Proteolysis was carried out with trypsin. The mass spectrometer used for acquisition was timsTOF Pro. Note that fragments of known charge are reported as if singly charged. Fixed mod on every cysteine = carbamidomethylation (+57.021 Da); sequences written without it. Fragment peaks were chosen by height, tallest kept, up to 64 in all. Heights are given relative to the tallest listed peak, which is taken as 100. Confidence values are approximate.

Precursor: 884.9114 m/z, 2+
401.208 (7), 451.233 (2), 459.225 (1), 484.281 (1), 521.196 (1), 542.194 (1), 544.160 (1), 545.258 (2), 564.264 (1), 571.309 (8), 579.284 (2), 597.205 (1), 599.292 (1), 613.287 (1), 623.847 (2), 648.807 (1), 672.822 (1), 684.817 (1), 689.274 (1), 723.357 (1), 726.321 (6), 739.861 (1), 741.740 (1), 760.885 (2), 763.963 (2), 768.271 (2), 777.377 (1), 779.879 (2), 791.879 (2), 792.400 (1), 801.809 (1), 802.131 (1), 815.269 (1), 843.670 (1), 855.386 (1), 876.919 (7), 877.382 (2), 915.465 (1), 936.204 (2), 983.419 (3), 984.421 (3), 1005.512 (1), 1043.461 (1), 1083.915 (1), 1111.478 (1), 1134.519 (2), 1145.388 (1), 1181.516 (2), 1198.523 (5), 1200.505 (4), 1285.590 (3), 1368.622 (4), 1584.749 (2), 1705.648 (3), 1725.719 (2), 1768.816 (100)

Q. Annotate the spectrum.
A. y3 at 451.233; y4 at 579.284; y5 at 726.321; y7 at 983.419; y8 at 1111.478; y9 at 1198.523; y11 at 1368.622; y11++ at 684.817; y12++ at 791.879; b3 at 401.208; b5 at 571.309; y9-CH4SO at 1134.519; precursor at 1768.816; y7 M+1 at 984.421

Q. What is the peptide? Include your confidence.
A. DAK(hib)GISQEQM(ox)QEFR [good]

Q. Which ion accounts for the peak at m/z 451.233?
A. The signal at m/z 451.233 is annotated y3: the last 3 residues (EFR), charge 1+.